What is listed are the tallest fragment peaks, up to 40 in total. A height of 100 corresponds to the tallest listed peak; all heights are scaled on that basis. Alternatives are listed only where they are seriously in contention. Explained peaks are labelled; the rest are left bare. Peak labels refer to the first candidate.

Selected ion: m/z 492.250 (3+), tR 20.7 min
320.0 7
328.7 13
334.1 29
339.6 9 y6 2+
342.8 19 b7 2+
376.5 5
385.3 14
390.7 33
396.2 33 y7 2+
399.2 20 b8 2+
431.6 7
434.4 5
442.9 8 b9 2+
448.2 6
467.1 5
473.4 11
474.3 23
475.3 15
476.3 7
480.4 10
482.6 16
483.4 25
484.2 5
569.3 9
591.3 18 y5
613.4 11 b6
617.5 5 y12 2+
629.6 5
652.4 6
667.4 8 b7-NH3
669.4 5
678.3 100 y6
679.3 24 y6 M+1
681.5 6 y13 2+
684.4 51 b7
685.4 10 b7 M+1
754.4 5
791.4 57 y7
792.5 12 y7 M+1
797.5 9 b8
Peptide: IKEGNAAISDEEAK (prob. 0.99)
Modified residues: none | Chemical formula: C61H103N17O25 | Share of listed intensity explained: 60% | Bond coverage: 6 of 13 | From protein: Arginine--tRNA ligase (argS, A0A1M5ZLJ9) | Location: 416-429 | Protein's organism: Butyrivibrio fibrisolvens | Stretches of unproven order: E3-A6, D10-K14

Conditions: Protein cleavage by trypsin. The spectra were recorded with CID fragmentation. Fragments were measured at unit resolution, so match them within 0.5 m/z.